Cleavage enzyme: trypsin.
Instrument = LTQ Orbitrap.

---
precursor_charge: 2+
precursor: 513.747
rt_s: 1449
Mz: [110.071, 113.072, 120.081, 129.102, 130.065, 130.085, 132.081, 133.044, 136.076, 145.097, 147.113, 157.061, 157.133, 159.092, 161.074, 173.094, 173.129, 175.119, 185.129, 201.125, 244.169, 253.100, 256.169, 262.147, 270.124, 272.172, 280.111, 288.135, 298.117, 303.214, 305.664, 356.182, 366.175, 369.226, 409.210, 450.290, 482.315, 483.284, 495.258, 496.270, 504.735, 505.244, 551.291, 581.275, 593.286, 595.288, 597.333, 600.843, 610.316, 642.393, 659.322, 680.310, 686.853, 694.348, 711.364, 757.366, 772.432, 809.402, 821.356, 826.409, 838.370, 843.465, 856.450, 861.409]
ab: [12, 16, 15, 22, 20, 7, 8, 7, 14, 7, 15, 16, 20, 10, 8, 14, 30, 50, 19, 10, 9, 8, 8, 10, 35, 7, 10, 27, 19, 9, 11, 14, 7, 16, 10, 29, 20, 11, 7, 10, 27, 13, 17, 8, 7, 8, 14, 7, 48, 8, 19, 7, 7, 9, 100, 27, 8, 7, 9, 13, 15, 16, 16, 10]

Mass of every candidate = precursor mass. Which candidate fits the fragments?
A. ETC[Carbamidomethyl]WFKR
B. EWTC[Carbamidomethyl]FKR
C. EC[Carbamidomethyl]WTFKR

Answer: B
Count the b and y ions that match: 3 for A, 7 for B and 3 for C.

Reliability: 0.99
Assigned peaks:
* 175.119 = y1
* 303.214 = y2
* 450.290 = y3
* 610.316 = y4
* 305.664 = y4^2
* 711.364 = y5
* 356.182 = y5^2
* 593.286 = y4-17
* 694.348 = y5-17
* 298.117 = b2-18
* 288.135 = a2
* 504.735 = p-18^2
* 120.081 = imm. F
* 133.044 = imm. C(cam)
* 159.092 = imm. W